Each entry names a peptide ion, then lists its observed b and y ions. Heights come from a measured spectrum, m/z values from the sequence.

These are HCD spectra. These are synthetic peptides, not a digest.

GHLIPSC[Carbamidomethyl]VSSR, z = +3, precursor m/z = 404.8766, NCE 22
175.095	1	y(3)(2+)
175.119	5	y(1)
195.088	4	b(2)
224.629	7	y(4)(2+)
259.658	10	b(5)(2+)
262.151	6	y(2)
303.174	6	b(6)(2+)
304.645	9	y(5)(2+)
308.172	19	b(3)
349.183	100	y(3)
383.189	3	b(7)(2+)
396.687	9	y(7)(2+)
421.256	49	b(4)
448.251	69	y(4)
476.239	1	b(9)(2+)
518.309	3	b(5)
605.341	8	b(6)
608.282	23	y(5)
695.314	7	y(6)
765.371	19	b(7)

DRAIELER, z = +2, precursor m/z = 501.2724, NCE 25
175.119	15	y(1)
272.135	3	b(2)
304.162	1	y(2)
343.172	1	b(3)
414.217	1	b(7)(2+)
417.246	9	y(3)
443.759	100	y(7)(2+)
456.257	1	b(4)
546.288	4	y(4)
585.299	9	b(5)
659.372	3	y(5)
698.383	4	b(6)
730.409	7	y(6)
827.426	15	b(7)

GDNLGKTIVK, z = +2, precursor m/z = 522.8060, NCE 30
147.113	47	y(1)
173.056	11	b(2)
246.181	22	y(2)
287.099	42	b(3)
359.265	4	y(3)
379.760	8	y(7)(2+)
400.183	9	b(4)
436.782	45	y(8)(2+)
457.204	4	b(5)
460.313	17	y(4)
494.295	12	y(9)(2+)
585.299	5	b(6)
588.408	8	y(5)
645.429	100	y(6)
686.347	11	b(7)
758.513	20	y(7)
799.431	18	b(8)
872.556	9	y(8)
898.499	16	b(9)

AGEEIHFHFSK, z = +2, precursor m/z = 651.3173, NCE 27
129.066	12	b(2)
147.113	22	y(1)
234.145	55	y(2)
258.108	25	b(3)
381.213	48	y(3)
387.151	55	b(4)
401.703	7	y(6)(2+)
458.245	9	y(7)(2+)
461.214	10	b(8)(2+)
500.235	14	b(5)
518.272	46	y(4)
522.767	24	y(8)(2+)
534.749	11	b(9)(2+)
578.265	40	b(10)(2+)
587.288	34	y(9)(2+)
615.799	49	y(10)(2+)
637.294	42	b(6)
665.341	59	y(5)
784.362	38	b(7)
802.399	100	y(6)
915.484	32	y(7)
921.421	39	b(8)
1044.526	15	y(8)
1068.490	31	b(9)
1155.522	17	b(10)
1230.590	3	y(10)

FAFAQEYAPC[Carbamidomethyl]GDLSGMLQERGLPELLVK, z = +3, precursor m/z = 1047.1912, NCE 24
147.113	2	y(1)
219.113	12	b(2)
246.181	2	y(2)
359.265	1	y(3)
366.181	19	b(3)
437.218	12	b(4)
472.349	2	y(4)
565.277	12	b(5)
641.380	2	y(11)(2+)
694.320	18	b(6)
697.922	1	y(12)(2+)
698.445	6	y(6)
791.953	2	y(14)(2+)
835.469	2	y(15)(2+)
857.383	14	b(7)
892.011	4	y(16)(2+)
928.420	29	b(8)
978.035	4	y(18)(2+)
1058.050	2	y(19)(2+)
1106.577	100	y(20)(2+)
1142.095	33	y(21)(2+)
1223.627	23	y(22)(2+)
1288.148	13	y(23)(2+)
1352.178	6	y(24)(2+)
1387.696	2	y(25)(2+)

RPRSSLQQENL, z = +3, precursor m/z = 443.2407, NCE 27
132.102	20	y(1)
246.145	6	y(2)
254.161	1	b(2)
292.667	1	b(5)(2+)
349.209	20	b(6)(2+)
413.238	54	b(7)(2+)
477.267	70	b(8)(2+)
541.789	81	b(9)(2+)
598.810	100	b(10)(2+)
825.469	1	b(7)

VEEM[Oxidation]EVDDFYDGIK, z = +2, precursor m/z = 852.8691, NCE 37
147.113	68	y(1)
229.118	99	b(2)
260.197	12	y(2)
317.218	100	y(3)
358.161	28	b(3)
432.245	37	y(4)
595.309	39	y(5)
742.377	36	y(6)
857.404	35	y(7)
972.431	60	y(8)
1071.499	42	y(9)
1200.542	24	y(10)